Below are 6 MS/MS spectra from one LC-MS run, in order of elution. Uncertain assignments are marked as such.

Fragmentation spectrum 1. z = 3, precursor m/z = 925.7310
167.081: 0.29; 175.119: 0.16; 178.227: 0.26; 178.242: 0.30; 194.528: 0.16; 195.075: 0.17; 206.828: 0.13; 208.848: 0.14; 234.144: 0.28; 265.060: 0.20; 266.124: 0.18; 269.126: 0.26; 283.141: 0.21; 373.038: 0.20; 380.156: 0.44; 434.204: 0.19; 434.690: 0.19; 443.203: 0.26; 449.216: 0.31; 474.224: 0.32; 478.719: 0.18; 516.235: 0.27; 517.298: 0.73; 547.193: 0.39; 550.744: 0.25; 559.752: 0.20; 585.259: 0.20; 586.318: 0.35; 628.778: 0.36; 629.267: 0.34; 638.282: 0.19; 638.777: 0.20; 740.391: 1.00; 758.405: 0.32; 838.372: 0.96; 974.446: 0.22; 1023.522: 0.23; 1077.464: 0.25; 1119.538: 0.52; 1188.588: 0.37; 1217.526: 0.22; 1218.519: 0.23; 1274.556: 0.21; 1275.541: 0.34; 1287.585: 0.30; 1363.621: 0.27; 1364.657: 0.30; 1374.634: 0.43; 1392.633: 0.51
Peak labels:
  234.144 y2
  517.298 y5
  838.372 y8
  266.124 b3
  474.224 b5
  974.446 b11
  516.235 b12(2+)
  559.752 b13(2+)
  586.318 y6-98
  740.391 y8-98
  443.203 b10-18(2+)
  478.719 b11-18(2+)
  550.744 b13-18(2+)
  1274.556 b15-18
  283.141 internal PGQ
  547.193 internal PS[Phospho]PGQ
Top candidate: GAHAHSGPTSAGSSSVPS[Phospho]PGQPGS[Phospho]PSVSK 0.75 or GAHAHSGPTSAGSSS[Phospho]VPSPGQPGS[Phospho]PSVSK 0.10 or another sequence or form 0.15
Too few site-determining ions to place the modification firmly.
Protein match: Protein piccolo (Pclo, Q9QYX7)

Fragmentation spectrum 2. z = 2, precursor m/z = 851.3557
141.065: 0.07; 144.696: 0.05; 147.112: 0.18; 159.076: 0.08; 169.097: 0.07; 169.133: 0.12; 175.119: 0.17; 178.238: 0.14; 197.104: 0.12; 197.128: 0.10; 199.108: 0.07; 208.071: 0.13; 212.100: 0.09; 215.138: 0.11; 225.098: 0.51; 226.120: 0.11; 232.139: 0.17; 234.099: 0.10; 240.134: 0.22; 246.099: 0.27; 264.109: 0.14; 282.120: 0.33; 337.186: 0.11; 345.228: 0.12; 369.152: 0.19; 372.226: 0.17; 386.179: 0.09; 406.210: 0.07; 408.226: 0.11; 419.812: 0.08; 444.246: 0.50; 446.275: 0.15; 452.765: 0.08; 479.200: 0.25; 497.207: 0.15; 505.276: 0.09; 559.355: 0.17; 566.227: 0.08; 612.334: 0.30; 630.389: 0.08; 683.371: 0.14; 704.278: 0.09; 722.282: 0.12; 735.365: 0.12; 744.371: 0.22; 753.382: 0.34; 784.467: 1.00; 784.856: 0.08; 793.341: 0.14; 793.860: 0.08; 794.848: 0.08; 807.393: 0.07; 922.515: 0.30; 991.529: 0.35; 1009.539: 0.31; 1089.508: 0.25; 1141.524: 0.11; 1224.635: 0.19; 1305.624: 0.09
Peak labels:
  175.119 y1
  232.139 y2
  345.228 y3
  446.275 y4
  559.355 y5
  630.389 y6
  784.467 y8
  282.120 b3
  369.152 b4
  497.207 b5
  264.109 b3-18
  479.200 b5-18
  566.227 b6-98
  226.120 internal PGA
Top candidate: GSHSQS[Phospho]SS[Phospho]PGALTLGR 0.60 or GSHSQSS[Phospho]S[Phospho]PGALTLGR 0.25 or GSHSQS[Phospho]S[Phospho]SPGALTLGR 0.15
Too few site-determining ions to place the modification firmly.
Protein match: Synapsin-1 (Syn1, O88935)

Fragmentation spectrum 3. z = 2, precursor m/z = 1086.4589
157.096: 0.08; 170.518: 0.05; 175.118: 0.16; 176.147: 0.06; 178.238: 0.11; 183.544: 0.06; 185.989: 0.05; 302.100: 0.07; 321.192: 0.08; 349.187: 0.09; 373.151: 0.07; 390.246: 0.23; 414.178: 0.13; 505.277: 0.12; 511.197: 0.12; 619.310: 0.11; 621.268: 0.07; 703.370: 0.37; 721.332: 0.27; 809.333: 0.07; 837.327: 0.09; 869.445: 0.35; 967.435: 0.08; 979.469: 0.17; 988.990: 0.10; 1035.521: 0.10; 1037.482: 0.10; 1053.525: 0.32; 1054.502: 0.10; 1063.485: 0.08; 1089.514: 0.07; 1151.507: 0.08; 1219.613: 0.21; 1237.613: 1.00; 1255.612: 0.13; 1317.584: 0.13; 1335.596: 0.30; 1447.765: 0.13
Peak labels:
  175.118 y1
  390.246 y3
  505.277 y4
  703.370 y6
  967.435 y8
  1151.507 y10
  1335.596 y12
  373.151 b4
  837.327 b8
  869.445 y8-98
  1053.525 y10-98
  1237.613 y12-98
  1317.584 y12-18
  619.310 y12-98(2+)
  1447.765 y14-98
  1037.482 precursor-98(2+)
Top candidate: MGPSSS[Phospho]PIPSPSPS[Phospho]PTDSKR 0.60 or MGPSS[Phospho]SPIPSPSPS[Phospho]PTDSKR 0.20 or MGPS[Phospho]SSPIPSPSPS[Phospho]PTDSKR 0.10
Too few site-determining ions to place the modification firmly.
Protein match: Protein kinase C gamma type (Prkcg, P63318)

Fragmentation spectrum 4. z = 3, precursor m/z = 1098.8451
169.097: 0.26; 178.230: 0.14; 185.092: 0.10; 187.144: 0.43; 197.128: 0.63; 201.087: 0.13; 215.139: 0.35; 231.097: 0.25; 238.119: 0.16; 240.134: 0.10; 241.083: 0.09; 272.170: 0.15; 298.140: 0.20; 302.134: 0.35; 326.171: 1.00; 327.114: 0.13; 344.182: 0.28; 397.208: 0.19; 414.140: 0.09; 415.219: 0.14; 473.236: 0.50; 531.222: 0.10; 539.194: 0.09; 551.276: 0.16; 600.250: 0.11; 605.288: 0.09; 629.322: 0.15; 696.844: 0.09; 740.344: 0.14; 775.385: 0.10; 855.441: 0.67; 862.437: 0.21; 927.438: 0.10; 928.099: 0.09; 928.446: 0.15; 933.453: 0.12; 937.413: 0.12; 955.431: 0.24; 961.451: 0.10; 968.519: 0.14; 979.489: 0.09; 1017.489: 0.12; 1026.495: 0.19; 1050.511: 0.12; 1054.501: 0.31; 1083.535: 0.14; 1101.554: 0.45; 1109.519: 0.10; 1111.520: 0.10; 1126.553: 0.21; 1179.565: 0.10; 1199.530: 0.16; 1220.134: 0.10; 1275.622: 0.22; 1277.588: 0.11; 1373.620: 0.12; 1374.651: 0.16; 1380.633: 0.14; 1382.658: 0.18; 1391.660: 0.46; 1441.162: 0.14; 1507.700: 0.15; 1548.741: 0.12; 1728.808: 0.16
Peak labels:
  1199.530 y11
  215.139 b2
  344.182 b3
  415.219 b4
  473.236 y4-98
  1101.554 y11-98
  551.276 y11-98(2+)
  1275.622 y13-98
  1026.495 y21-98(2+)
  1126.553 y23-98(2+)
  1391.660 y28-98(2+)
  197.128 b2-18
  326.171 b3-18
  397.208 b4-18
  187.144 a2
  169.097 internal AP
  185.092 internal PS
  201.087 internal EA
  231.097 internal TE
  240.134 internal PAA
  298.140 internal EAP
  302.134 internal TEA
  531.222 internal PSC[Carbamidomethyl]SV
Top candidate: LTEAPSC[Carbamidomethyl]SVSISHVGPIADSSPAASSSKS[Phospho]QEK 0.85 or another sequence or form 0.15
Calculated mass: 3293.5123 Da
Protein match: PHD finger protein 24 (Phf24, Q80TL4)
Stretches of unproven order: L1-T2, P5-S21, P22-K32

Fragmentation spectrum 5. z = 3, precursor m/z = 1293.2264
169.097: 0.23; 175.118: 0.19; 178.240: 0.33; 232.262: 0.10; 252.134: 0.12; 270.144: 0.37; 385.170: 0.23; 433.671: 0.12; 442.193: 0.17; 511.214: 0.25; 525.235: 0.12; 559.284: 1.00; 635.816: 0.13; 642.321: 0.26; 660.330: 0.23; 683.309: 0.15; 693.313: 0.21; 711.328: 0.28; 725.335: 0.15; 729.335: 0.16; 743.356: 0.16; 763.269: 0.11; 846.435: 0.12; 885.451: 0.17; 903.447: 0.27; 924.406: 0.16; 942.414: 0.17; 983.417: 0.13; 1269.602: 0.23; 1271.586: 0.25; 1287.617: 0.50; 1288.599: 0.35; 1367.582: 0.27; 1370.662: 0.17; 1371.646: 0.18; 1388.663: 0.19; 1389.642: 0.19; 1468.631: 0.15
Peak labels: none
Top candidate: unknown

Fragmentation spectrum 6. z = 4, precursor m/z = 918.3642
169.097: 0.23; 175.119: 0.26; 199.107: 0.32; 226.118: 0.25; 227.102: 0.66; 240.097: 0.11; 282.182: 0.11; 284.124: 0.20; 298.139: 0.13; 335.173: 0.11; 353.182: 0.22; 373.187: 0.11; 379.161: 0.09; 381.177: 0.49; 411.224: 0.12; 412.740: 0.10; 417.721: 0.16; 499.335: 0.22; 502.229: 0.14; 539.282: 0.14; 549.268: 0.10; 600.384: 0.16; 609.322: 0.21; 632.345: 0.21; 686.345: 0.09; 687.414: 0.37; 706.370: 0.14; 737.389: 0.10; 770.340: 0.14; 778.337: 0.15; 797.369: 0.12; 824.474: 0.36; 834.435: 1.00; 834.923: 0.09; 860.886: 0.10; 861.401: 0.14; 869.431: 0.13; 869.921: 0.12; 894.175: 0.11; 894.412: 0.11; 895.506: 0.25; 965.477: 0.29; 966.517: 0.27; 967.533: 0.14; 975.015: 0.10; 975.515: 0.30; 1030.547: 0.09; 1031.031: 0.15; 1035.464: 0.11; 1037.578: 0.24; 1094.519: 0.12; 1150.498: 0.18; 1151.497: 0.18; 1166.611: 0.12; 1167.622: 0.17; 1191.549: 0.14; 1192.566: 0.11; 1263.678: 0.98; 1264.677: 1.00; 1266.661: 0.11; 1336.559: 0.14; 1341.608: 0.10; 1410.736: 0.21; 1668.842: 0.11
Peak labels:
  609.322 y5
  737.389 y6
  834.435 y7
  417.721 y7(2+)
  965.477 y8
  1094.519 y9
  770.340 y13(2+)
Top candidate: GPSS[Phospho]QEDESGGLEDS[Phospho]PDRGAC[Carbamidomethyl]STPEMPQFESVK 0.15 or GPS[Phospho]SQEDESGGLEDS[Phospho]PDRGAC[Carbamidomethyl]STPEMPQFESVK 0.15 or GPSSQEDES[Phospho]GGLEDS[Phospho]PDRGAC[Carbamidomethyl]STPEMPQFESVK 0.10 or another sequence or form 0.60
Too few site-determining ions to place the modification firmly.

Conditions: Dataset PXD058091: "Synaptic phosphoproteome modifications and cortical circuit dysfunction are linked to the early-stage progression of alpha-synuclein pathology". The origin of the sample is Mus musculus. Experimental condition: strain: C57; material: sensorimotor cortex homogenate; treatment: alpha-synuclein preformed fibrils; time: 3 months post-injection; extract: phosphopeptide enrichment (PolyMAC). Proteins were proteolysed with trypsin. Acquisition details: instrument Orbitrap Fusion Lumos, fragmentation HCD.